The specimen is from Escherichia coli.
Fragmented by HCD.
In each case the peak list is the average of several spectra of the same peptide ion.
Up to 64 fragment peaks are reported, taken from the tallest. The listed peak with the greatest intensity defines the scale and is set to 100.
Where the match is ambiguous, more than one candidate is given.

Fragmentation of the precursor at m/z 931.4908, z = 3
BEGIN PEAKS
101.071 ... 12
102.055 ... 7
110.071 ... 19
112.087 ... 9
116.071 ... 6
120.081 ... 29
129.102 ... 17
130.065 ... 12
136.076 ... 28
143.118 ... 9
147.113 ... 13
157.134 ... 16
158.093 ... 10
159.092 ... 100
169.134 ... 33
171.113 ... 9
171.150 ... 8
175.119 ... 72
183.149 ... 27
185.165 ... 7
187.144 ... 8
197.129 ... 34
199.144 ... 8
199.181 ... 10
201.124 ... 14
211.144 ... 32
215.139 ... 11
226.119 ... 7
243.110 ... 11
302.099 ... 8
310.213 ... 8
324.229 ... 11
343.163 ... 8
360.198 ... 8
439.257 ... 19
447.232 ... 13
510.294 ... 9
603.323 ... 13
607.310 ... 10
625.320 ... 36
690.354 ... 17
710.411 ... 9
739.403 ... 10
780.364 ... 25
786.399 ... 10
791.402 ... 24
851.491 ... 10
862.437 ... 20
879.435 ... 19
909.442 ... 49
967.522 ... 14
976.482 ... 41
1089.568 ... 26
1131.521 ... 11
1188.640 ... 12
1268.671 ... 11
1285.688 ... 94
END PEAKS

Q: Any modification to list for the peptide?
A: None to report.

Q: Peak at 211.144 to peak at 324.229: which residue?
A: The difference is 113.085, which corresponds to leucine or isoleucine (L/I), residue mass 113.084.

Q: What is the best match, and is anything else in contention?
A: PLIDADLLDLNQWPVINATSGVSGAGR 0.99

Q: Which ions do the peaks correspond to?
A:
ion	m/z
y1	175.119
y4	360.198
y5	447.232
y7	603.323
y8	690.354
y9	791.402
y10	862.437
y11	976.482
y12	1089.568
y13	1188.640
y14	1285.688
b2	211.144
b3	324.229
b4	439.257
b5	510.294
b6	625.320
b8	851.491
y1-NH3	158.093
y14-NH3	1268.671
b6-H2O	607.310
a2	183.149
int. PV-CO	169.134
int. PV	197.129
int. NQ	243.110
int. DAD	302.099
int. PVI	310.213
int. DLN	343.163
imm(Q)	101.071
imm(R-NH3)	112.087
imm(W)	159.092

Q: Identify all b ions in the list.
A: b2, b3, b4, b5, b6 and b8.

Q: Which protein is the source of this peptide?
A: N-acetyl-gamma-glutamyl-phosphate reductase (argC, P11446), residues 165 to 191.

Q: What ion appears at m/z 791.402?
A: m/z 791.402 is identified as y9, representing the last 9 residues (TSGVSGAGR), charge 1+.

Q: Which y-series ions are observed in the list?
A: y1, y4, y5, y7, y8, y9, y10, y11, y12, y13 and y14.